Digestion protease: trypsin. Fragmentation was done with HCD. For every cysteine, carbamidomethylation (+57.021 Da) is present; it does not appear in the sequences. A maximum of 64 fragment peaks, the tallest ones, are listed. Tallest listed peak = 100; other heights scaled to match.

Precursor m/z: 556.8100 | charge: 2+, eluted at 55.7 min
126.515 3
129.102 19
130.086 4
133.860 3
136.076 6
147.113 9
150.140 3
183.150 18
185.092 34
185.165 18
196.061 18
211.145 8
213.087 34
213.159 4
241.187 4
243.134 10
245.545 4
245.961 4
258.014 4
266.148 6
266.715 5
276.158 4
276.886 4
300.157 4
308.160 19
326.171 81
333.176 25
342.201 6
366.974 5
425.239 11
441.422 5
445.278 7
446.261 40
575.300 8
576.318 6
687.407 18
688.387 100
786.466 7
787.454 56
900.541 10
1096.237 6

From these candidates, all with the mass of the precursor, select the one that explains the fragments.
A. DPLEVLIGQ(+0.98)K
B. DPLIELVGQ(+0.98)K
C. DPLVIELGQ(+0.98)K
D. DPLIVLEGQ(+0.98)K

C
Matched b and y ions stand at 8 for A, 7 for B, 11 for C and 8 for D.

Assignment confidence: 99%
Fragment matches: y6 at 688.387; b3 at 326.171; y7 at 787.454; y4 at 446.261; a2 at 185.092; b2 at 213.087; y3 at 333.176; y1-H2O at 129.102; b3-H2O at 308.160; internal PL-CO at 183.150; internal LV-CO at 185.165; b4 at 425.239; internal IE at 243.134; y8 at 900.541; y1 at 147.113; internal PL at 211.145; y5 at 575.300; internal VIE at 342.201; y1-NH3 at 130.086; y2 at 276.158; internal ELG at 300.157; internal LV at 213.159